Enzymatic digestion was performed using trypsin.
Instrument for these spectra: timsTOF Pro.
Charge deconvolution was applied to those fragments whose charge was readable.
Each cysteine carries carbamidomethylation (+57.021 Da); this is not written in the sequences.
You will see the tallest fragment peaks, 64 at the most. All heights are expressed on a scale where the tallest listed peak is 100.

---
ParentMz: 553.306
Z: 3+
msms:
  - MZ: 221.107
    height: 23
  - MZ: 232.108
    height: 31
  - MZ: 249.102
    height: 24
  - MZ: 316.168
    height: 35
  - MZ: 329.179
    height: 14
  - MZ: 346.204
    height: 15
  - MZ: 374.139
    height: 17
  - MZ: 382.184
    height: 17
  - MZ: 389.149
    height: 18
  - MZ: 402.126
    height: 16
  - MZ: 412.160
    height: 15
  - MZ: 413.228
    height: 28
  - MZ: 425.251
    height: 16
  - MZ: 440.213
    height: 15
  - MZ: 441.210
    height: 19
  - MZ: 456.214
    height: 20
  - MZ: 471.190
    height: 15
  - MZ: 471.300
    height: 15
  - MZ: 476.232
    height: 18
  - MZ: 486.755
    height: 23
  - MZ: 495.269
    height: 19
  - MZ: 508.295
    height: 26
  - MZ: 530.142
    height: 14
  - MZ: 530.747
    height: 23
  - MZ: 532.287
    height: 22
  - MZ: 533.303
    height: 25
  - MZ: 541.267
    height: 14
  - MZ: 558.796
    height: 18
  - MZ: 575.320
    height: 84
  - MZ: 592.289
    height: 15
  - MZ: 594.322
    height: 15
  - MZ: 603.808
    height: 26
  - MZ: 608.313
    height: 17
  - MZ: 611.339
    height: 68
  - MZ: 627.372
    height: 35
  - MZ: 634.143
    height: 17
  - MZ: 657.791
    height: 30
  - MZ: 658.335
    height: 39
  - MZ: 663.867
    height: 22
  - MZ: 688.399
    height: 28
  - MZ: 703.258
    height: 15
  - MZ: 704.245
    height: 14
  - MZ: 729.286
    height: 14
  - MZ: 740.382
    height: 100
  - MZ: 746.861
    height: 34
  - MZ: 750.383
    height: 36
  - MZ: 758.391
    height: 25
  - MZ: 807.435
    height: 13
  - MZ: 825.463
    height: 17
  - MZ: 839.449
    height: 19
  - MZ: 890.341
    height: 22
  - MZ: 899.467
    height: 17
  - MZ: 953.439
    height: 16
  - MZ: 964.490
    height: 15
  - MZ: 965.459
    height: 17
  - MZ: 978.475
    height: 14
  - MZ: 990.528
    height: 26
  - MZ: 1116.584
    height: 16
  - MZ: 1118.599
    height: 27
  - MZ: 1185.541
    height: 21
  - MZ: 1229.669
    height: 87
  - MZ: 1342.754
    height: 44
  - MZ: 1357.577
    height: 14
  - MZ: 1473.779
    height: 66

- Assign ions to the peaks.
  1229.669: y10 | 575.320: y5 | 1473.779: y12 | 1342.754: y11 | 316.168: b3 | 413.228: y7^2 | 688.399: y6 | 533.303: b9-H2O^2 | 558.796: y9^2 | 825.463: y7 | 1116.584: y9 | 346.204: y3 | 471.300: internal-LMLI | 329.179: y3-NH3 | 807.435: y7-H2O

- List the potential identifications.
  1. ALMLIQYHLTQQAK (prob. 99%)

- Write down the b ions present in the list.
  b3.

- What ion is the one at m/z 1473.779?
  What appears at m/z 1473.779 is y12, namely the last 12 residues (MLIQYHLTQQAK), charge 1+.

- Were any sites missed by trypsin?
  No missed cleavages.

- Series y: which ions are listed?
  y3, y5, y6, y7, y9, y10, y11 and y12.